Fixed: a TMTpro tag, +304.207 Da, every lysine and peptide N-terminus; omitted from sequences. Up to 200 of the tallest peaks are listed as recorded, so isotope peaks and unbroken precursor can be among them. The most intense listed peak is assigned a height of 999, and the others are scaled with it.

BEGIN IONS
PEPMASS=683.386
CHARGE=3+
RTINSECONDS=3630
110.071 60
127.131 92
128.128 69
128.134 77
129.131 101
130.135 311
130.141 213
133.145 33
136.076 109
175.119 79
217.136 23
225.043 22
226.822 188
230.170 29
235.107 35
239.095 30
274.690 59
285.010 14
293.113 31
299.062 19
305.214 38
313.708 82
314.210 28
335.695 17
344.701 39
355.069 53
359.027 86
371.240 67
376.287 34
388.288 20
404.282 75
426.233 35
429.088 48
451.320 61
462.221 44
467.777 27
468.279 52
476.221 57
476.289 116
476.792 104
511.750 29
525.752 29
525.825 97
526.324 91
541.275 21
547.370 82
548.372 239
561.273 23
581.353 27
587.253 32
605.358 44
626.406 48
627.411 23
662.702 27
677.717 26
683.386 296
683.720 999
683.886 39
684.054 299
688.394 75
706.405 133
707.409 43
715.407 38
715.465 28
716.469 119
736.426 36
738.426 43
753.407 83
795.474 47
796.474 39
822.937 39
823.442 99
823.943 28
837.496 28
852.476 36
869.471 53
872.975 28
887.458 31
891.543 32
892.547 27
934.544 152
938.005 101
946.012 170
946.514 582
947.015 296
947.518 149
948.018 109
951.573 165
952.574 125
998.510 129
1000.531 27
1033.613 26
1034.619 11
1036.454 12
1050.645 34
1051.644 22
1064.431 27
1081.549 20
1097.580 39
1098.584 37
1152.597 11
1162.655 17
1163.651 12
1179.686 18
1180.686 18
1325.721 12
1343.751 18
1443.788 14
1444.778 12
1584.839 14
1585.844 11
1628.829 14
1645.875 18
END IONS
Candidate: VGGSTYQ(deam)VPVEVRPVR, near certain
Molecular formula: C85[13C]7H151N23[15N]2O27; Calculated mass: 2047.1387 Da; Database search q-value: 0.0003
Interpreted peaks: {"127.131": "reporter", "128.128": "reporter", "128.134": "reporter", "129.131": "reporter", "130.135": "reporter", "130.141": "reporter", "133.145": "reporter", "136.076": "immonium Y", "175.119": "y1", "305.214": "tag ion", "313.708": "y5(2+)", "314.210": "y5(2+)+i", "371.240": "y3", "376.287": "a1", "404.282": "b1", "467.777": "y8-17(2+)", "476.289": "y8(2+)", "476.792": "y8(2+)+i", "525.825": "y9(2+)", "526.324": "y9(2+)+i", "605.358": "b4", "626.406": "y5", "627.411": "y5+i", "677.717": "precursor-17(3+)", "683.386": "precursor(3+)", "688.394": "b5-18", "706.405": "b5", "707.409": "b5+i", "738.426": "y6-17", "822.937": "y15(2+)", "837.496": "y7-17", "869.471": "b6", "934.544": "y8-17", "951.573": "y8", "952.574": "y8+i", "998.510": "b7", "1033.613": "y9-17", "1034.619": "y9-17+i", "1050.645": "y9", "1051.644": "y9+i", "1097.580": "b8", "1098.584": "b8+i", "1162.655": "y10-17", "1163.651": "y10-17+i", "1179.686": "y10", "1180.686": "y10+i", "1325.721": "y11-17", "1443.788": "y12"}

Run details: enzyme=trypsin. Source instrument: Orbitrap Fusion Lumos.